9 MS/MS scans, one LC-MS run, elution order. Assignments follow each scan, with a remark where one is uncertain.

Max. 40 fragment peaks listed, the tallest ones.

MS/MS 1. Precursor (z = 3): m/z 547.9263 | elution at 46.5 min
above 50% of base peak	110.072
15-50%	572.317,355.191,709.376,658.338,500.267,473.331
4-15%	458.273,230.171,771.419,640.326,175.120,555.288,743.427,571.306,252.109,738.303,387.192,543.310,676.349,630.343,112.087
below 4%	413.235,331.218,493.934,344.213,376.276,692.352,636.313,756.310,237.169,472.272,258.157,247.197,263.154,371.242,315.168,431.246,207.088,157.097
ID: [+229.1629]-GGSS[+79.9663]ASLHNSLM[+15.9949]R, 0.85; else [+229.1629]-GGS[+79.9663]SASLHNSLM[+15.9949]R, 0.05
The site of the modification is ambiguous.
Chemical formula: C60[13C]4H110N20[15N]O25PS
Backbone bonds with an ion: 6 of 12
Residues the ladder does not order: G1-G2, S4-S6, N9-M12
Explained peaks (top candidate):
110.072 Imm-H
112.087 Imm-R-NH3
175.120 y1
230.171 intact tag
252.109 HN internal
258.157 y2-CH4SO
315.168 NSL internal
344.213 b2
355.191 y6-CH4SO(2+)
371.242 y3-CH4SO
387.192 y6(2+)
413.235 b3-H2O
431.246 b3
458.273 y4-CH4SO
500.267 b4-H3PO4
555.288 b10-H3PO4(2+)
571.306 b5-H3PO4
572.317 y5-CH4SO
636.313 y5
658.338 b6-H3PO4
709.376 y6-CH4SO
738.303 b6-H2O
756.310 b6
771.419 b7-H3PO4

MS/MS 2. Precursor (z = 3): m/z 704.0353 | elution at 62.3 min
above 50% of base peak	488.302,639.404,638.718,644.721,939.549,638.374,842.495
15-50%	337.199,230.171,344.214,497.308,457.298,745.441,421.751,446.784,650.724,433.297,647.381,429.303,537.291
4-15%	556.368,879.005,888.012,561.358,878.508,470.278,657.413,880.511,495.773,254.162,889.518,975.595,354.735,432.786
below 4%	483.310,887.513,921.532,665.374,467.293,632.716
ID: [+229.1629]-NIVT[+79.9663]PRT[+79.9663]PPPSQGK[+229.1629], 0.99
Chemical formula: C81[13C]8H152N22[15N]2O30P2
Backbone bonds with an ion: 9 of 13
Residues the ladder does not order: T4-R6, P10-S11, G13-K14
Explained peaks:
230.171 intact tag
254.162 PR internal
344.214 b1
421.751 y6(2+)
429.303 a2
433.297 y2
446.784 b6-H3PO4(2+)
457.298 b2
470.278 y7(2+)
495.773 b6(2+)
537.291 b7-H3PO4(2+)
556.368 b3
561.358 y3
638.374 y10-H3PO4(2+)
639.404 b4-H3PO4
745.441 y5
842.495 y6
921.532 y7-H2O
939.549 y7

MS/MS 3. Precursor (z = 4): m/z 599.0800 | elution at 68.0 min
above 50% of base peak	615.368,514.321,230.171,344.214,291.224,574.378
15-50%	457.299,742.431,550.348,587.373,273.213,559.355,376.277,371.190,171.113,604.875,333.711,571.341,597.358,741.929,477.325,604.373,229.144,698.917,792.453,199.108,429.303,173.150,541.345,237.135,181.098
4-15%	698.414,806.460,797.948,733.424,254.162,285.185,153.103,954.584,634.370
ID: [+229.1629]-NLGTPTSSTPRPSIT[+79.9663]PTK[+229.1629], 0.85; else [+229.1629]-NLGTPTSSTPRPS[+79.9663]ITPTK[+229.1629], 0.10
The site of the modification is ambiguous.
Chemical formula: C95[13C]8H176N25[15N]2O35P
Backbone bonds with an ion: 7 of 17
Residues the ladder does not order: P5-T15
Explained peaks (top candidate):
171.113 LG internal
181.098 TP-H2O internal
199.108 TP internal
230.171 intact tag
254.162 PR internal
344.214 b1
376.277 y1
429.303 a2
457.299 b2
477.325 y2
514.321 b3
574.378 y3
587.373 a4
597.358 b4-H2O
604.373 y9-H3PO4(2+)
604.875 y9-H3PO4(2+) isotope
615.368 b4
698.414 y11-H3PO4(2+)
698.917 y11-H3PO4(2+) isotope
741.929 y12-H3PO4(2+)
742.431 y12-H3PO4(2+) isotope
792.453 y13-H3PO4(2+)
954.584 y7-H3PO4

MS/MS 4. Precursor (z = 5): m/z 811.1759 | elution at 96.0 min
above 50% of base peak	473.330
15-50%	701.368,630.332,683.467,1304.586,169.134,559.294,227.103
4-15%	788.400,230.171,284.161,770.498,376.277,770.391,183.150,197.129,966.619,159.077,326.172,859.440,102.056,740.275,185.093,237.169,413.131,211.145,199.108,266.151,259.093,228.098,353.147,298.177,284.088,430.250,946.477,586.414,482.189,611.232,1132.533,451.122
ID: [+229.1629]-AEEAASASADGDPSGEEEEPEVTSS[+79.9663]DTGAPVSPLPK[+229.1629], 0.20; else [+229.1629]-AEEAASASADGDPSGEEEEPEVTS[+79.9663]SDTGAPVSPLPK[+229.1629], 0.20; else [+229.1629]-AEEAASASADGDPS[+79.9663]GEEEEPEVTSSDTGAPVSPLPK[+229.1629], 0.20; else [+229.1629]-AEEAASASADGDPSGEEEEPEVTSSDT[+79.9663]GAPVSPLPK[+229.1629], 0.15; else anything else, 0.25
The site of the modification is ambiguous.
Explained peaks (top candidate):
102.056 Imm-E
159.077 AS internal
169.134 PV-CO internal
183.150 PL-CO internal
185.093 PS internal
197.129 PV internal
199.108 EP-CO internal
211.145 PL internal
227.103 EP internal
230.171 intact tag
237.169 y2(2+)
259.093 EE internal
266.151 PVS-H2O internal
284.161 PVS internal
298.177 SPL internal
326.172 PEV internal
376.277 y1
430.250 b2
473.330 y2
559.294 b3
586.414 y3
630.332 b4
683.467 y4
701.368 b5
770.391 b6-H2O
770.498 y5
788.400 b6
859.440 b7
946.477 b8
966.619 y7
1132.533 b10
1304.586 b12

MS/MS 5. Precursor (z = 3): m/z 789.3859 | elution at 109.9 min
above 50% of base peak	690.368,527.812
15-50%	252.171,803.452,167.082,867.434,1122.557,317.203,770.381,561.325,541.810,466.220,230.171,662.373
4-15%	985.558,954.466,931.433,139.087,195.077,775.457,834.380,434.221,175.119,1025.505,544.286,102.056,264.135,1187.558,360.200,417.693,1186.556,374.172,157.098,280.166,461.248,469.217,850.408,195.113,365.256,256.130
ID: [+229.1629]-SPFEIIS[+79.9663]PPASPPEM[+15.9949]TGQR, 0.99
Chemical formula: C98[13C]4H162N24[15N]O35PS
Backbone bonds with an ion: 10 of 18
Residues the ladder does not order: P2-F3, I6-P8, P9-S11, P13-M15, G17-Q18
Explained peaks:
102.056 Imm-E
175.119 y1
195.113 PP internal
230.171 intact tag
256.130 PAS internal
317.203 b1
360.200 y3
374.172 PFE internal
417.693 y7(2+)
434.221 y8-CH4SO(2+)
461.248 y4
466.220 y8(2+)
544.286 y5-CH4SO
561.325 b3
662.373 a4
690.368 b4
770.381 y7-CH4SO
775.457 a5
803.452 b5
834.380 y7
867.434 y8-CH4SO
931.433 y8
954.466 y9-CH4SO
985.558 b7-H3PO4
1025.505 y10-CH4SO
1122.557 y11-CH4SO
1186.556 y11
1187.558 y11 isotope

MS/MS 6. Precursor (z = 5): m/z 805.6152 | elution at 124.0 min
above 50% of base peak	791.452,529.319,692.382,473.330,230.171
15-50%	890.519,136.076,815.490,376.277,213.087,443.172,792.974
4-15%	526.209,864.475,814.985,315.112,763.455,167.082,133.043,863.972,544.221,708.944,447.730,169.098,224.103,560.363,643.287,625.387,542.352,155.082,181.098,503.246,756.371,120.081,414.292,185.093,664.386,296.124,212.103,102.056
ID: [+229.1629]-LADYVVPGC[+57.0215]QTVLS[+79.9663]PTASEPDTTLTK[+229.1629]TS[+79.9663]PK[+229.1629], 0.20; else [+229.1629]-LADYVVPGC[+57.0215]QTVLS[+79.9663]PTASEPDTTLTK[+229.1629]T[+79.9663]SPK[+229.1629], 0.10; else [+229.1629]-LADYVVPGC[+57.0215]QTVLS[+79.9663]PTASEPDT[+79.9663]TLTK[+229.1629]TSPK[+229.1629], 0.10; else [+229.1629]-LADYVVPGC[+57.0215]QTVLS[+79.9663]PTASEPDTT[+79.9663]LTK[+229.1629]TSPK[+229.1629], 0.05; else anything else, 0.55
The site of the modification is ambiguous.
Explained peaks (top candidate):
102.056 Imm-E
133.043 Imm-C(cam)
136.076 Imm-Y
155.082 PG internal
185.093 PD-CO internal
213.087 PD internal
230.171 intact tag
315.112 PGC[+57.0215] internal
376.277 y1
414.292 b2
443.172 PGC[+57.0215]Q internal
473.330 y2
529.319 b3
542.352 y3-H3PO4
544.221 PGC[+57.0215]QT internal
560.363 TK[+229.1629]T internal
643.287 PGC[+57.0215]QTV internal
664.386 a4
692.382 b4
708.944 y9-H3PO4(2+)
763.455 a5
791.452 b5
814.985 y11-H3PO4(2+)
815.490 y11-H3PO4(2+) isotope
863.972 y11(2+)
864.475 y11(2+) isotope
890.519 b6

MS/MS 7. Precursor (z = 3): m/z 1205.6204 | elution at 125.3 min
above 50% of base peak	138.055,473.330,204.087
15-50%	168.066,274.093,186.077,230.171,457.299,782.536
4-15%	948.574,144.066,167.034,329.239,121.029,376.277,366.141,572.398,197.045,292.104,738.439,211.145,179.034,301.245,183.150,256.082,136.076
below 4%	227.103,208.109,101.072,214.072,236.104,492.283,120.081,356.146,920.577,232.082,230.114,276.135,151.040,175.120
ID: [+229.1629]-VQPPSPLPSSIDSNSS[+79.9663]PEEATQFQPIVPK[+229.1629], 0.35; else [+229.1629]-VQPPSPLPS[+79.9663]SIDSNSSPEEATQFQPIVPK[+229.1629], 0.15; else [+229.1629]-VQPPSPLPSSIDSNSSPEEAT[+79.9663]QFQPIVPK[+229.1629], 0.10; else [+229.1629]-VQPPSPLPSS[+79.9663]IDSNSSPEEATQFQPIVPK[+229.1629], 0.10; else anything else, 0.30
The site of the modification is ambiguous.
Explained peaks (top candidate):
101.072 Imm-Q
120.081 Imm-F
230.171 intact tag
301.245 a1
329.239 b1
356.146 PEE internal
376.277 y1
457.299 b2
473.330 y2
492.283 PPSPL internal
572.398 y3
738.439 b5
782.536 y5
920.577 a7
948.574 b7

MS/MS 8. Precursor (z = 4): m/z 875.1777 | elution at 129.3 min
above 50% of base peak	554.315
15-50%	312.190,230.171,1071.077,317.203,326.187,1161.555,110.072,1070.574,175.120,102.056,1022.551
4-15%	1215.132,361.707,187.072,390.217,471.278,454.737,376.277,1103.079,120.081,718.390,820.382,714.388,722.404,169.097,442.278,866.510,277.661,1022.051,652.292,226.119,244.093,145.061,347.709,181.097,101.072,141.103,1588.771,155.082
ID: [+229.1629]-SPGT[+79.9663]PAGEGSGSPPK[+229.1629]WQIGEQEFEALM[+15.9949]R, 0.60; else anything else, 0.40
Explained peaks:
101.072 Imm-Q
102.056 Imm-E
120.081 Imm-F
175.120 y1
226.119 PAG internal
230.171 intact tag
244.093 GEG internal
317.203 b1
442.278 y4-CH4SO
471.278 b3
554.315 b4-H3PO4
652.292 b4
718.390 y6-CH4SO
722.404 b6-H3PO4
820.382 b6
866.510 PPK[+229.1629]WQ internal
1161.555 y10-CH4SO
1588.771 b26(2+)

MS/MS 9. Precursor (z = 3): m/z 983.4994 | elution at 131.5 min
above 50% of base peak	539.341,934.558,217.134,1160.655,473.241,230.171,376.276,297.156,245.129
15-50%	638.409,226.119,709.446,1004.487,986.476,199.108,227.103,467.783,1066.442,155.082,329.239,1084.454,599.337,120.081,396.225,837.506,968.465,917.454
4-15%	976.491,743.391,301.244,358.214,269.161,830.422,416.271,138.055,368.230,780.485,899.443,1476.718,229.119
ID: [+229.1629]-VSGGS[+79.9663]GSSSSPFLDLTPEPGAAVYK[+229.1629], 0.45; else [+229.1629]-VSGGSGS[+79.9663]SSSPFLDLTPEPGAAVYK[+229.1629], 0.25; else [+229.1629]-VSGGSGSS[+79.9663]SSPFLDLTPEPGAAVYK[+229.1629], 0.10; else [+229.1629]-VSGGSGSSSS[+79.9663]PFLDLTPEPGAAVYK[+229.1629], 0.05
The site of the modification is ambiguous.
Explained peaks (top candidate):
120.081 Imm-F
155.082 PG internal
199.108 TP internal
217.134 PF-CO internal
226.119 PGA internal
227.103 PE internal
229.119 LD internal
230.171 intact tag
245.129 PF internal
297.156 PGAA internal
301.244 a1
329.239 b1
358.214 PFL internal
376.276 y1
396.225 PGAAV internal
416.271 b2
467.783 y7(2+)
473.241 PFLD internal
539.341 y2
599.337 b5-H3PO4
638.409 y3
709.446 y4
743.391 b7-H3PO4
780.485 y5
830.422 b8-H3PO4
837.506 y6
917.454 b9-H3PO4
934.558 y7
1004.487 b10-H3PO4
1084.454 b10-H2O
1160.655 y9
1476.718 b14-H3PO4

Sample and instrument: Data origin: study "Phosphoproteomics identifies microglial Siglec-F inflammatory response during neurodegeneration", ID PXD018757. The sample material stems from Mus musculus. Experimental condition: method: TMT labelled, phosphopeptide enrichment, LC-MS/MS. For digestion, trypsin was used. Note that fragmentation was by HCD.